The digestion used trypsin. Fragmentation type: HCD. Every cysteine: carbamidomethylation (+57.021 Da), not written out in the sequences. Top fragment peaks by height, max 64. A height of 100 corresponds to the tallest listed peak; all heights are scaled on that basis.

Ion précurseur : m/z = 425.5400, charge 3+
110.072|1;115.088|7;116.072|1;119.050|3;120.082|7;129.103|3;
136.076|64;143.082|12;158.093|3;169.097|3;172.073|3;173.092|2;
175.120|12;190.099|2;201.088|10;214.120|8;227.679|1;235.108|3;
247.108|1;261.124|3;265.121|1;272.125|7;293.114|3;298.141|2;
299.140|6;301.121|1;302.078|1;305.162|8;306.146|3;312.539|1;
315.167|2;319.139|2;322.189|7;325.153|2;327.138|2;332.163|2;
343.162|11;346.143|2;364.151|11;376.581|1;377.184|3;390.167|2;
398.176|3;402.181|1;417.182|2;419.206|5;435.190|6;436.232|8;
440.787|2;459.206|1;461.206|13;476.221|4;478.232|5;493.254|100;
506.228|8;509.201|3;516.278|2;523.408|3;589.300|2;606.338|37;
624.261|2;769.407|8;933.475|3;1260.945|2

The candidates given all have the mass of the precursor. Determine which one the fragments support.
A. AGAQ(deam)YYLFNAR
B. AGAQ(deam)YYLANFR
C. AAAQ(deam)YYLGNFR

C, AAAQ(deam)YYLGNFR.

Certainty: fairly confident, 90%
Peaks accounted for: 493.254 -> y4 | 136.076 -> imm Y | 606.338 -> y5 | 143.082 -> b2 | 175.120 -> y1 | 364.151 -> int AQ(deam)Y | 343.162 -> b4 | 201.088 -> int AQ(deam) | 769.407 -> y6 | 506.228 -> b5 | 214.120 -> b3 | 305.162 -> y2-NH3 | 436.232 -> y3 | 115.088 -> a2 | 272.125 -> int AAQ(deam) | 120.082 -> imm F | 322.189 -> y2 | 435.190 -> int AAQ(deam)Y | 299.140 -> int YY-CO | 478.232 -> a5 | 419.206 -> y3-NH3 | 293.114 -> int Q(deam)Y | 158.093 -> y1-NH3 | 172.073 -> int GN | 315.167 -> a4 | 327.138 -> int YY | 173.092 -> int AQ(deam)-CO | 325.153 -> b4-H2O | 319.139 -> int GNF | 265.121 -> int Q(deam)Y-CO